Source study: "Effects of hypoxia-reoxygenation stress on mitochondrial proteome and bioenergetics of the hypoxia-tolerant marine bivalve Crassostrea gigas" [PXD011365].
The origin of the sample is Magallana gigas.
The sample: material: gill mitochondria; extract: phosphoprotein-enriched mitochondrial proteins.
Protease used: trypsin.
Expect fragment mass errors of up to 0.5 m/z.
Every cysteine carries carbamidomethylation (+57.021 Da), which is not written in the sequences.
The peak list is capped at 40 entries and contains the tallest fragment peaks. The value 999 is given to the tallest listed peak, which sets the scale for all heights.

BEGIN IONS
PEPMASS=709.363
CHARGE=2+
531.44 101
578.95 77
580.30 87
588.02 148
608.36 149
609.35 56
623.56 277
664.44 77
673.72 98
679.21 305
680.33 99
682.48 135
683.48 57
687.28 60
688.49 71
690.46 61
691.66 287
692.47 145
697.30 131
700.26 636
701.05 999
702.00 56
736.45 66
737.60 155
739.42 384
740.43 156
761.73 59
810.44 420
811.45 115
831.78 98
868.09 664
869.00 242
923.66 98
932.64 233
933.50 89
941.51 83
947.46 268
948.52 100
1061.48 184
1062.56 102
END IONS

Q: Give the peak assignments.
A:
  682.48 y6+
  739.42 y7+
  810.44 y8+
  947.46 y9+
  1061.48 y10+
  531.44 y10++
  588.02 y11++
  623.56 y12++
  608.36 b6+
  736.45 b8+
  664.44 y6-H2O+
  578.95 y11-H2O++
  580.30 a6+
  700.26 precursor-H2O++
  609.35 b6+ M+1
  683.48 y6+ M+1
  740.43 y7+ M+1
  811.45 y8+ M+1
  948.52 y9+ M+1
  1062.56 y10+ M+1

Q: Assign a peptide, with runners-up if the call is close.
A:
#1 ATALNHAGPFSGFK, confident